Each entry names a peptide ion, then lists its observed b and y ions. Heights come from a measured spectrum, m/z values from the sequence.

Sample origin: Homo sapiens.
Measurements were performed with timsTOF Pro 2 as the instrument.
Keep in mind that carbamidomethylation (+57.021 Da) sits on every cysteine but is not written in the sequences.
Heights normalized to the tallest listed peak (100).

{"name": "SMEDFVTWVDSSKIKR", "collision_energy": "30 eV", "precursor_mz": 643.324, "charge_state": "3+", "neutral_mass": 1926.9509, "mzs": [610.343, 559.819, 932.552, 466.780, 659.878, 790.925, 544.393, 631.425, 833.484, 733.412, 1118.632, 463.149, 855.446, 610.218, 1219.679, 709.286, 416.298, 718.457, 348.122], "intensities": [100, 79, 67, 59, 53, 49, 46, 46, 46, 45, 43, 23, 23, 22, 22, 14, 13, 12, 11], "annotation": ["y10++", "y9++", "y8+", "y8++", "y11++", "y13++", "y4+", "y5+", "y7+", "y12++", "y9+", "b4+", "y14++", "b5+", "y10+", "b6+", "y3+", "y6+", "b3+"]}

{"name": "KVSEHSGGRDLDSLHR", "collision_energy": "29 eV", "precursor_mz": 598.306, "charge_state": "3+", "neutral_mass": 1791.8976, "mzs": [783.374, 832.909, 675.337, 739.858, 741.371, 512.294, 563.292, 527.257, 938.480, 641.313, 581.304, 606.808, 740.405, 855.432, 668.336], "intensities": [100, 89, 88, 88, 54, 44, 44, 42, 42, 32, 27, 24, 22, 13, 11], "annotation": ["y14++", "y15++", "y12++", "y13++", "b14++", "y4+", "y10++", "b10++", "b9+", "b12++", "b5+", "y11++", "y6+", "y7+", "b6+"]}

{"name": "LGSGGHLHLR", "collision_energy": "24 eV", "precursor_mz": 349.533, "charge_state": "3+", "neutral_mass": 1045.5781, "mzs": [258.145, 338.206, 288.203, 366.717, 425.262, 732.426, 622.331, 467.254, 438.744, 538.346, 789.448, 675.405], "intensities": [100, 87, 80, 77, 77, 76, 70, 58, 49, 46, 30, 13], "annotation": ["b3+", "y5++", "y2+", "y6++", "y3+", "y6+", "b7+", "y9++", "y8++", "y4+", "y7+", "y5+"]}

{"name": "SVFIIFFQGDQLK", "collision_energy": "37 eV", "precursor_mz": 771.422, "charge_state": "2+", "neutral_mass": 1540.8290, "mzs": [334.176, 1095.583, 982.499, 560.304, 503.282, 707.413, 835.431, 688.362, 388.255, 982.540, 1208.667, 447.260, 1154.588, 560.344, 1355.736], "intensities": [100, 90, 77, 71, 59, 53, 50, 44, 37, 27, 26, 24, 23, 11, 11], "annotation": ["b3+", "y9+", "y8+", "y5+", "y4+", "b6+", "y7+", "y6+", "y3+", "b8+", "y10+", "b4+", "b10+", "b5+", "y11+"]}

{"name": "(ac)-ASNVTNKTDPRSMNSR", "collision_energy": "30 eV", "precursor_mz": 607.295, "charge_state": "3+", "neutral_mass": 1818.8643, "mzs": [424.214, 973.458, 315.130, 594.266, 376.194, 703.844, 507.234, 375.687, 414.198, 847.420, 629.289, 753.378, 515.246, 653.320, 858.432, 810.400, 532.251, 962.447, 853.916, 823.384, 596.299], "intensities": [100, 14, 7, 7, 6, 6, 4, 3, 3, 3, 3, 3, 3, 2, 2, 1, 1, 1, 1, 1, 1], "annotation": ["y7++", "b9+", "b3+", "y5+", "y3+", "y12++", "y4+", "y6++", "b4+", "y7+", "b6+", "y13++", "b5+", "y11++", "b8+", "y14++", "y9++", "y8+", "y15++", "b15++", "y10++"]}

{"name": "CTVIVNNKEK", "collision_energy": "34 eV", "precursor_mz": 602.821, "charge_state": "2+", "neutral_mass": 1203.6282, "mzs": [361.154, 844.489, 731.405, 632.336, 474.238, 518.293, 404.250, 276.155, 262.086, 1044.605, 943.557], "intensities": [100, 61, 58, 56, 43, 40, 33, 30, 30, 29, 15], "annotation": ["b3+", "y7+", "y6+", "y5+", "b4+", "y4+", "y3+", "y2+", "b2+", "y9+", "y8+"]}